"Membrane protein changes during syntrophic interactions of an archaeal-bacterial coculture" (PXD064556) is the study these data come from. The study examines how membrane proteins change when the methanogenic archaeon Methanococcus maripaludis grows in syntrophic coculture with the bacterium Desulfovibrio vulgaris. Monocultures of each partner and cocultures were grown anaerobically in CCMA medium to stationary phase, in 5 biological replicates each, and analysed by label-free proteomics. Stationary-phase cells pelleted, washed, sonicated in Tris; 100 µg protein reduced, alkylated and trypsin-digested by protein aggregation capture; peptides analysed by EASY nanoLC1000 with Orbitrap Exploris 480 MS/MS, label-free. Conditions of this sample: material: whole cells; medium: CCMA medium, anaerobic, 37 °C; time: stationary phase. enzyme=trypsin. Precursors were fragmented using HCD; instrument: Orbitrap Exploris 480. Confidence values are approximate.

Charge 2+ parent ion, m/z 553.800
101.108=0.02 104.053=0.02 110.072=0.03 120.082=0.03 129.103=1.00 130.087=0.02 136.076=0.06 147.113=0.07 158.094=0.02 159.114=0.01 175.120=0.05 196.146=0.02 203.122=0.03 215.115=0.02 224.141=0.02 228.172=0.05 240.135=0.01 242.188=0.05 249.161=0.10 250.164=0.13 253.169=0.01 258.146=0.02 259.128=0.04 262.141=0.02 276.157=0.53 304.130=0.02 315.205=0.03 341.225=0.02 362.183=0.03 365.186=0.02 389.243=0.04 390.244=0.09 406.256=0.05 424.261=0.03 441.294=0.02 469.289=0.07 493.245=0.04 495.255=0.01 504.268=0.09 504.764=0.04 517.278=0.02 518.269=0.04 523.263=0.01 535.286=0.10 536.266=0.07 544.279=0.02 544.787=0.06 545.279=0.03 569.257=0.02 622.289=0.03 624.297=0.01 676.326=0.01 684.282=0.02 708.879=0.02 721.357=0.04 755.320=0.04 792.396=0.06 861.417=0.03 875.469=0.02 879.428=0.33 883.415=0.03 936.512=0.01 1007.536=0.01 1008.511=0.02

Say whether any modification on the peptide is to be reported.
No modifications to list.

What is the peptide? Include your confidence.
1. VKSAVEGASMK | 0.99

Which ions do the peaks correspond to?
101.11 (Imm-K) | 104.05 (Imm-M) | 129.10 (y1-H2O) | 130.09 (y1-NH3) | 147.11 (y1) | 228.17 (b2) | 240.14 (int(SAV-H2O)) | 258.15 (int(SAV)) | 315.21 (b3) | 365.19 (y3) | 493.25 (y5) | 495.26 (y10-H2O^2) | 504.27 (y10^2) | 622.29 (y6) | 721.36 (y7) | 792.40 (y8) | 861.42 (y9-H2O) | 879.43 (y9)

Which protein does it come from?
inorganic diphosphatase (ppaC, Q72BJ9, Nitratidesulfovibrio vulgaris), residues 185 to 195.

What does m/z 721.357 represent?
At m/z 721.357 the ion is y7, which denotes the last 7 residues (VEGASMK), charge 1+.

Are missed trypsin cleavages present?
1 left uncut: after K2.